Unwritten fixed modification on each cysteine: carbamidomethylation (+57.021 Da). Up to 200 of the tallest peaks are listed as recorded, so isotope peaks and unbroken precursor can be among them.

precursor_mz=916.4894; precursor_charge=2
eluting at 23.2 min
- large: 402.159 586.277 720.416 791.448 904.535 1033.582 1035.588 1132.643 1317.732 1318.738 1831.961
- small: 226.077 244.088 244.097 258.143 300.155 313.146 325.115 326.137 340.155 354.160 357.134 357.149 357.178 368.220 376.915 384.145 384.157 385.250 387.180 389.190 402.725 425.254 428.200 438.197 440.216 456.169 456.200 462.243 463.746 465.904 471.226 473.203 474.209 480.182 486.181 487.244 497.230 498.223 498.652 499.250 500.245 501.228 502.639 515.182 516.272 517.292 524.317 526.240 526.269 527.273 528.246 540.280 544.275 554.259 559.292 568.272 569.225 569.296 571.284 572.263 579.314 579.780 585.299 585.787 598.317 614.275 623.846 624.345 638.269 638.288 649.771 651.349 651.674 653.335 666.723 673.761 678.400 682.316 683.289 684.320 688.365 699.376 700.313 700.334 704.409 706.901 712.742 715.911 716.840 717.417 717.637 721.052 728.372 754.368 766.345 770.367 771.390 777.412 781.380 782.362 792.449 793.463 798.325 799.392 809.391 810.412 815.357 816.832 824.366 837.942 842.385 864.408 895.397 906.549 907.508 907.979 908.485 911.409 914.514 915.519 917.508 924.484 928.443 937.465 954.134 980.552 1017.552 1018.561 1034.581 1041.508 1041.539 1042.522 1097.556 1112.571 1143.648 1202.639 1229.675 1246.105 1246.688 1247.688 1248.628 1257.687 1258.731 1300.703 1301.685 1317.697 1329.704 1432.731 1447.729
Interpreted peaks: int(DIA) (300.155), int(QDI) (357.178), b4-H2O (384.145), y3 (385.250), b4 (402.159), b5-H2O (497.230), b5-NH3 (498.223), y9(2+) (517.292), b6-H2O (568.272), b6 (586.277), y11(2+) (623.846), y11(2+) 13C (624.345), b7-H2O (682.316), b7-NH3 (683.289), b7 (700.334), y13-H2O(2+) (706.901), y13(2+) (715.911), y6 (720.416), b8-H2O (781.380), b8-NH3 (782.362), y7 (791.448), y7 13C (792.449), b8 (799.392), y8 (904.535), p-NH3(2+) (907.979), p-NH3(2+) 13C (908.485), b9-NH3 (911.409), b9 (928.443), y9 (1033.582), y9 13C (1034.581), y9 13C2 (1035.588), b10 (1041.508), b11 (1112.571), y10 (1132.643), y11-NH3 (1229.675), y11 (1246.688), y11 13C (1247.688), y12-NH3 (1300.703), y12 (1317.732), y12 13C (1318.738), b14 (1447.729), p (1831.961)
Sequences that fit:
1. SAQDIANVELAPTHPIR [99%]
Theoretical neutral mass: 1830.9588 Da | Intensity explained: 58% | Bond coverage: 9 of 16 | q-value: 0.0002 | Protein: 14-3-3 a-1 protein (14-3-3 a-1, Q75ZE5) | Location: 156-172 | Order not fixed by the main ion series: S1-D4, P12-H14, P15-R17

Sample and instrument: Biological source: Nicotiana benthamiana. The sample: material: leaf; treatment: TurboID-EYFP-p14 (bait); extract: streptavidin enrichment of biotinylated proteins; dose: 200 µM biotin; time: 40 h post-infiltration plus 6 h biotin; method: timsTOF Pro 2, DDA. The digestion used trypsin.